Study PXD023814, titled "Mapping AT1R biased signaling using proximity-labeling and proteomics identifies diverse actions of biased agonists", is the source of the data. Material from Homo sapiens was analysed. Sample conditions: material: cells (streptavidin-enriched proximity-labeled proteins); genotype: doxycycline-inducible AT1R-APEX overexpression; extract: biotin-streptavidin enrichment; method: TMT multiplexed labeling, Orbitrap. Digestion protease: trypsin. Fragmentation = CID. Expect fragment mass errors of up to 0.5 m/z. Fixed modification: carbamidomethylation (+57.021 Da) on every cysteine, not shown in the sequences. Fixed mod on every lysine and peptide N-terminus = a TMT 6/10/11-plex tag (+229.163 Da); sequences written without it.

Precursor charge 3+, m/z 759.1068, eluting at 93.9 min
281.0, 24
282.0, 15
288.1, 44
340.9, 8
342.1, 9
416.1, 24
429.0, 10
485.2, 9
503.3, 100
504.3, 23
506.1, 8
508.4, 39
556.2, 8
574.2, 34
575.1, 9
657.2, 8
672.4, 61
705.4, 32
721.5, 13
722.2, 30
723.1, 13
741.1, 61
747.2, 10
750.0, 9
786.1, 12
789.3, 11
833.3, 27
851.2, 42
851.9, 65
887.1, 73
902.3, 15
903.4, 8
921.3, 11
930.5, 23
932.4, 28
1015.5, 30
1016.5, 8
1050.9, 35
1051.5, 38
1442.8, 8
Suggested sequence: LYSPVLISQLVQMASQLR, very high
Molecular formula: C100[13C]4H176N25[15N]O28S; Calculated mass: 2274.2973 Da; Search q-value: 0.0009; Stretches of unproven order: L1-Y2, S3-V5, S8-L10
Fragment matches:
288.1 → y_2
416.1 → y_3
503.3 → y_4
574.2 → y_5
705.4 → y_6
833.3 → y_7
932.4 → y_8
506.1 → b_2
789.3 → b_5
902.3 → b_6
1015.5 → b_7
508.4 → b_7(2+)
672.4 → b_10(2+)
1442.8 → b_11
722.2 → b_11(2+)
786.1 → b_12(2+)
851.9 → b_13(2+)
887.1 → b_14(2+)
930.5 → b_15(2+)
1051.5 → b_17(2+)
485.2 → y_4-H2O
556.2 → y_5-H2O
921.3 → b_15-H2O(2+)
504.3 → y_4 13C
575.1 → y_5 13C
903.4 → b_6 13C
1016.5 → b_7 13C